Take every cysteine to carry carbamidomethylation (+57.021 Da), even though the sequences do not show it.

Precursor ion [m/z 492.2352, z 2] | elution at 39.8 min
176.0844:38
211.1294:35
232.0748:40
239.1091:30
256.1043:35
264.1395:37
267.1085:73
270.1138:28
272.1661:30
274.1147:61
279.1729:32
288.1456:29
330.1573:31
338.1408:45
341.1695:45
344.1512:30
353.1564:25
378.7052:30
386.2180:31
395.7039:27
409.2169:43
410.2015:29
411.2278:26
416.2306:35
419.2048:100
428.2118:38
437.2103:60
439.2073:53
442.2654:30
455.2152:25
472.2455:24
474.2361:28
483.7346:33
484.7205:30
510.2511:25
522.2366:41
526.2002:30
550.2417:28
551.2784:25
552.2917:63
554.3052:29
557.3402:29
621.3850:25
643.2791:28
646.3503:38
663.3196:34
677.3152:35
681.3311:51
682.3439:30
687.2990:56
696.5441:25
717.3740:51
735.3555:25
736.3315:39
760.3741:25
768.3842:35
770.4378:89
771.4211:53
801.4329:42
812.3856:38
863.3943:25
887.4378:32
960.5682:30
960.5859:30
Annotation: {"279.1729": "y2", "416.2306": "y3", "646.3503": "y5", "717.3740": "y6", "267.1085": "b2", "338.1408": "b3", "437.2103": "b4", "353.1564": "b6^2", "419.2048": "b4-H2O", "550.2417": "b5-H2O", "687.2990": "b6-H2O", "344.1512": "b6-H2O^2", "239.1091": "a2", "409.2169": "a4", "483.7346": "parent-NH3^2"}
Rank 1: EHAVMHLF (95%)
PTMs: none | Formula: C45H66N12O11S | Calculated mass: 982.4695 Da | Mass error: -13.8 ppm | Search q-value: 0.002 | Taxon: Homo sapiens | Termini: one end was not made by the enzyme | Residues the ladder does not order: E1-H2, L7-F8

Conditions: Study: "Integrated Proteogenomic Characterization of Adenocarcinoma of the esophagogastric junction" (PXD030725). The biological material was derived from Homo sapiens. Sample conditions: material: esophagogastric junction tissue. Protease used: trypsin. Instrument for these spectra: autoflex.